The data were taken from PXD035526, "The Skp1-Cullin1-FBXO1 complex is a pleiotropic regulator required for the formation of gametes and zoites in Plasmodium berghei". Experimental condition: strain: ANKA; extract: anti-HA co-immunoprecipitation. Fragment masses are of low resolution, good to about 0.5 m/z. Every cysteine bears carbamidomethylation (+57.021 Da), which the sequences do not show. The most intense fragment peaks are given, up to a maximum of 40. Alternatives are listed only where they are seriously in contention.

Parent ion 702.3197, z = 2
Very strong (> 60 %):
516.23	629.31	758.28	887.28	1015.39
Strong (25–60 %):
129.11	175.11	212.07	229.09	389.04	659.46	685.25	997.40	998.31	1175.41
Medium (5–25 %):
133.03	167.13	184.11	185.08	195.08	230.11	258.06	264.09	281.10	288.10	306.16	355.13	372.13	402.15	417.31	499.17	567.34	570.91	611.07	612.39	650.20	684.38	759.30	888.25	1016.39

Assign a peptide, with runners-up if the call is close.
NNCQEEINNLR (prob. 99%)

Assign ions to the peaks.
175.11,y1
212.07,b2-NH3
229.09,b2
288.10,y2
372.13,b3-NH3
389.04,b3
402.15,y3
499.17,y4-NH3 or b4-H2O
516.23,y4
629.31,y5
758.28,y6
759.30,y6 isotope
887.28,y7
997.40,y8-H2O
1015.39,y8
1016.39,y8 isotope
1175.41,y9

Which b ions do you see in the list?
b2 and b3.

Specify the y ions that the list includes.
y1, y2, y3, y4, y5, y6, y7, y8 and y9.